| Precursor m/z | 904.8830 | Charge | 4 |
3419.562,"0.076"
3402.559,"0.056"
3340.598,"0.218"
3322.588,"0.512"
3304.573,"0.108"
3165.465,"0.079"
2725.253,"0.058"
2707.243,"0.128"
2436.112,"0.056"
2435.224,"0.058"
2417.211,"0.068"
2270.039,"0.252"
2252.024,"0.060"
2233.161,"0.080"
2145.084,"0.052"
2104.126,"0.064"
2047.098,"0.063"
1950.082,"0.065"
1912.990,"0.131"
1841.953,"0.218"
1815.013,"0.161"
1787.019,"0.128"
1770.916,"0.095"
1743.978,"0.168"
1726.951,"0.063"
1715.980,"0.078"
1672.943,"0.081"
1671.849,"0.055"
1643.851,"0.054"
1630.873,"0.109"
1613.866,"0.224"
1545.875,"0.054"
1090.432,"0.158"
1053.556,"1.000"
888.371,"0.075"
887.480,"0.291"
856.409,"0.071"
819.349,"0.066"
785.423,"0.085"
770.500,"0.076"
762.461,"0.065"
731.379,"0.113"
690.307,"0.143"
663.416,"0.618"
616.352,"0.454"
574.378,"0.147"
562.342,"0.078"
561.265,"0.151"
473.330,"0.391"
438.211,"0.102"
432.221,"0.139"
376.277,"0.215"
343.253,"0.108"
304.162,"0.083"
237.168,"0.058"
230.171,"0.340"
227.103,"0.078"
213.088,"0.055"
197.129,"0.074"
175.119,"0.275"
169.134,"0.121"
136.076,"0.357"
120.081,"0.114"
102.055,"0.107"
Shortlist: {"[+229.1629]-LASDDRPS[+79.9663]PPRGLVAAYS[+79.9663]GESDS[+79.9663]EEEQER": "moderate, 65%", "[+229.1629]-LASDDRPS[+79.9663]PPRGLVAAY[+79.9663]SGESDS[+79.9663]EEEQER": "very weak, 10%", "[+229.1629]-LASDDRPS[+79.9663]PPRGLVAAYS[+79.9663]GES[+79.9663]DSEEEQER": "very weak, 5%", "something else": "very weak, 20%"}
The fragments leave the site open.
Source protein: RNA-binding protein 10 (RBM10, P98175) | Protein positions: 716-744 | Species: Homo sapiens | Measured neutral mass: 3615.503 Da
Assignments (top candidate):
175.119	y1
304.162	y2
432.221	y3
561.265	y4
690.307	y5
819.349	y6
343.253	b1
616.352	b4
731.379	b5
887.480	b6
1671.849	b13
1770.916	b14
1841.953	b15
1912.990	b16
888.371	y7-H3PO4
1090.432	y9-H3PO4
1053.556	b8-H3PO4
1672.943	b14-H3PO4
1743.978	b15-H3PO4
1815.013	b16-H3PO4
2145.084	b18-H3PO4
473.330	a3
1643.851	a13
102.055	Imm-E
136.076	Imm-Y
230.171	intact tag

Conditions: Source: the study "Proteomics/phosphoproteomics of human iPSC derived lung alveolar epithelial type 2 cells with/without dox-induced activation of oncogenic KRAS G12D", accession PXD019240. The analysed material came from Homo sapiens. Conditions of this sample: strain: iPSC line with NKX2-1 GFP and SFTPC tdTomato reporters; material: iPSC-derived alveolar epithelial type 2 cells; genotype: doxycycline-inducible KRAS G12D in AAVS1; extract: phosphopeptide enrichment; tmt mix: doxycycline vs vehicle. Peptides were produced with trypsin as the protease. Which instrument? Q Exactive HF-X. Charge deconvolution was applied to those fragments whose charge was readable.